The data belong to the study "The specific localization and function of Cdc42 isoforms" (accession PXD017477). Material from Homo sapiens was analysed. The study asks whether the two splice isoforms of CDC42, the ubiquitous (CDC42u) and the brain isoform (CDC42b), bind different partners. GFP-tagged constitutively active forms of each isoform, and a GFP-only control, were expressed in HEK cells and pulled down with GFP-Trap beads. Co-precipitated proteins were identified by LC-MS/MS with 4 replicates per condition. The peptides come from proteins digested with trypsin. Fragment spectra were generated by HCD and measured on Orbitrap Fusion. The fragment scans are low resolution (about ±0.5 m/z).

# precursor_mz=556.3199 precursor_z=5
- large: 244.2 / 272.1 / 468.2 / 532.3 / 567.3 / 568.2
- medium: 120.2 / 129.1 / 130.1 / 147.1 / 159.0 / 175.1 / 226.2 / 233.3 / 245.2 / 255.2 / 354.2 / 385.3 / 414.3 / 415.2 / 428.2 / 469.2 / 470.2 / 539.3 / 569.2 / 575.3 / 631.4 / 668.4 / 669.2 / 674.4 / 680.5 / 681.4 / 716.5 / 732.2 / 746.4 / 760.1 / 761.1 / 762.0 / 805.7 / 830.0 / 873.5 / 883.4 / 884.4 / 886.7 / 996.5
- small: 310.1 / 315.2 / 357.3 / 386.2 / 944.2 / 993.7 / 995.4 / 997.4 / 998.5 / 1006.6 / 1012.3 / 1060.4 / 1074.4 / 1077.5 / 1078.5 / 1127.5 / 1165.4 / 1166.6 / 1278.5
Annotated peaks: 175.1 y1 +R, 272.1 y2 +P, 385.3 y3 +L, 532.3 y4 +F, 631.4 y5 +V, 746.4 y6 +D, 1006.6 y8 +FL, 357.3 b3 +RLS, 575.3 b5 +FA, 674.4 b6 +V, 732.2 b12²⁺, 830.0 b14²⁺ +PV, 886.7 b15²⁺ +I, 1074.4 b18²⁺ +FLD, 716.5 b18³⁺, 255.2 y2-NH3, 129.1 a1, 120.2 immonium F
Peptide call: RLSFAVPFREMKPVIFLDVFLPR (confidence 0.98)
Monoisotopic mass: 2776.5615 Da | Precursor error: +0.6 ppm | Backbone bonds with an ion: 12 of 22 | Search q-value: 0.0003 | From protein: DNA-dependent protein kinase catalytic subunit (PRKDC, P78527) | Position in protein: 891-913 | Measured neutral mass: 2776.563 Da | Order taken from the database: R1-S3, F4-A5, P7-K12, P13-V14, F16-L17